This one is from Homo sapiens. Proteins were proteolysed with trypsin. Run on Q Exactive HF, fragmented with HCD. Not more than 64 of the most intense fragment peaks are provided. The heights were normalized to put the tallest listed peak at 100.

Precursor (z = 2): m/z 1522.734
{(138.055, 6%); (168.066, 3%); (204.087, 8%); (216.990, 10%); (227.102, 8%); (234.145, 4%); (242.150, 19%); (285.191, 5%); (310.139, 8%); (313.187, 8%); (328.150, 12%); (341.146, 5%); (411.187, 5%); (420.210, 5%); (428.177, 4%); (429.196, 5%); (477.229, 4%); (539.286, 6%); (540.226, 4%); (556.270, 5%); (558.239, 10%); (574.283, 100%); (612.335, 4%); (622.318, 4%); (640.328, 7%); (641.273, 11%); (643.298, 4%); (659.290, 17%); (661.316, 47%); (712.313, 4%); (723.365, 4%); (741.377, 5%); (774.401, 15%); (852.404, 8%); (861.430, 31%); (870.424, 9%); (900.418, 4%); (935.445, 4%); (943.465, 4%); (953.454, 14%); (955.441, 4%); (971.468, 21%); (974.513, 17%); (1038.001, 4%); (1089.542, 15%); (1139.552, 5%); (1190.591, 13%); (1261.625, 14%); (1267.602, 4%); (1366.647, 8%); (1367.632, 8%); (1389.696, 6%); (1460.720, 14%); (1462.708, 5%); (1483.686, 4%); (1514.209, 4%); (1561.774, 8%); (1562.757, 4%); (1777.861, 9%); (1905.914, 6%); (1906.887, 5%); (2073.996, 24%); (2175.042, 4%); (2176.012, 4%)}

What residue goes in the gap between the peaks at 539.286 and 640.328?
For a gap of 101.042, the match is threonine (T), with residue mass 101.048.

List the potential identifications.
AGLAPETTETPAGASETAQATDLSLSPGGESK (almost certain, 99%)

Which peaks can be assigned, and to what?
227.102 is internal-PE; 234.145 is y2; 242.150 is b3; 285.191 is a4; 310.139 is internal-PET-18; 313.187 is b4; 328.150 is internal-PET; 341.146 is internal-PGGE; 420.210 is y4; 428.177 is internal-PGGES; 429.196 is internal-PETT; 477.229 is y5; 539.286 is b6; 556.270 is y6-18; 558.239 is internal-PETTE; 574.283 is y6; 612.335 is a7; 622.318 is b7-18; 640.328 is b7; 643.298 is y7-18; 659.290 is internal-PETTET; 661.316 is y7; 723.365 is b8-18; 741.377 is b8; 774.401 is y8; 852.404 is b9-18; 861.430 is y9; 870.424 is b9; 953.454 is y20^2+; 971.468 is b10; 974.513 is y10; 1089.542 is y11; 1139.552 is b12; 1190.591 is y12; 1261.625 is y13; 1267.602 is b14; 1366.647 is y28^2+; 1389.696 is y14; 1460.720 is y15; 1483.686 is b16; 1514.209 is precursor-17^2+; 1561.774 is y16; 1777.861 is y18; 1905.914 is y20; 2073.996 is y22; 2175.042 is y23

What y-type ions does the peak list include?
y2, y4, y5, y6, y7, y8, y9, y10, y11, y12, y13, y14, y15, y16, y18, y20, y22, y23 and y28.

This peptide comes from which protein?
Proline-rich transmembrane protein 2 (PRRT2, Q7Z6L0), residues 65 to 96.

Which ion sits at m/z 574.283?
The ion observed at m/z 574.283 is y6. It represents the last 6 residues (PGGESK), charge 1+.

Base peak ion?
Ion y6 is the peak at m/z 574.283: the last 6 residues (PGGESK), charge 1+.